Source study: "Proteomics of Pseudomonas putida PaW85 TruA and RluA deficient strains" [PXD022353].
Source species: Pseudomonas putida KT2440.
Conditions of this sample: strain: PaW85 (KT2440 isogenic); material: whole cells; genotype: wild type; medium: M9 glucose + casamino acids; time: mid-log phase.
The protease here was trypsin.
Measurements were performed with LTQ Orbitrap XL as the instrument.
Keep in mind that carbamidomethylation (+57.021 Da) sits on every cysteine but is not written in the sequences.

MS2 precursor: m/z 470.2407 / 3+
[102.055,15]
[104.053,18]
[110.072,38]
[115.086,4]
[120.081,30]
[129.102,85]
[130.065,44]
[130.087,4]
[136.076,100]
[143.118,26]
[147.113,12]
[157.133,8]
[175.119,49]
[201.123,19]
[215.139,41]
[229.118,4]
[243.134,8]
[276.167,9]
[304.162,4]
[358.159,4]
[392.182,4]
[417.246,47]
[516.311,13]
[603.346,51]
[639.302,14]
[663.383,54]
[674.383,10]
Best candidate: LSNEGYAASVLER
Match probability: 99%
Alternative assignments: nothing close
Modified residues: none | Chemical formula: C60H97N17O22 | Error: +0.6 ppm | Matched intensity: 50% | Species: Pseudomonas putida | Precursor neutral mass: 1407.700 Da | Order taken from the database: L1-S2, N3-A7
Marked peaks:
- y1, 175.119
- y2, 304.162
- y3, 417.246
- y4, 516.311
- y5, 603.346
- y6, 674.383
- b2, 201.123
- internal-LE-28, 215.139
- internal-LE, 243.134
- Imm-E, 102.055
- Imm-Y, 136.076